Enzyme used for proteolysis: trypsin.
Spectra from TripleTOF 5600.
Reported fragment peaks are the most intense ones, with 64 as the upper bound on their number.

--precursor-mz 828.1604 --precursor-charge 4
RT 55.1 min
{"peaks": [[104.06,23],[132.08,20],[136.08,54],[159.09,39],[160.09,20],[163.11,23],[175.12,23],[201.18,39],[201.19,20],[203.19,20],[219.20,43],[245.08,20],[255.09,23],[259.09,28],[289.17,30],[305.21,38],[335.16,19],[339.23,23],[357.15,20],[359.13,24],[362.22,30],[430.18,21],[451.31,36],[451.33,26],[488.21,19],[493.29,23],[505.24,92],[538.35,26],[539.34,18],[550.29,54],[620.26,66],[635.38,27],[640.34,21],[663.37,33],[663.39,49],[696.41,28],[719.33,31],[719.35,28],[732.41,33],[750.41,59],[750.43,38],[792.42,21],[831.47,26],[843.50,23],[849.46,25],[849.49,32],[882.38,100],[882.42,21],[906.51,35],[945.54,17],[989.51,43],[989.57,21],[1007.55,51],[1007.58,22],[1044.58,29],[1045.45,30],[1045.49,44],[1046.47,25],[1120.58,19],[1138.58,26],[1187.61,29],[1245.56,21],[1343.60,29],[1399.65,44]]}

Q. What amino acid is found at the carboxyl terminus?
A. Arginine (R)

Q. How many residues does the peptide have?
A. Residue count: 29.

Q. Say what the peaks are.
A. y_5 = 505.24; y_6 +D = 620.26; y_7 +V = 719.33; y_8 +Y = 882.38; y_9 +Y = 1045.45; y_11 +SL = 1245.56; y_13 +GP = 1399.65; b_3 +(itraq8)-GMG = 550.29; b_4 +L = 663.39; b_5 +S = 750.41; b_6 +V = 849.49; b_7 +G = 906.51; b_8 +T = 1007.55; b_9 +M = 1138.58; y_5-NH3 = 488.21; b_5-H2O = 732.41; b_6-H2O = 831.47; b_9-H2O = 1120.58; imm. M = 104.06; imm. Y = 136.08; imm. W = 159.09; whole tag = 305.21

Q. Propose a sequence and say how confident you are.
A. (itraq8)-GMGLSVGTMIAGWDETGPSLYYVDSEGGR (confidence 0.99)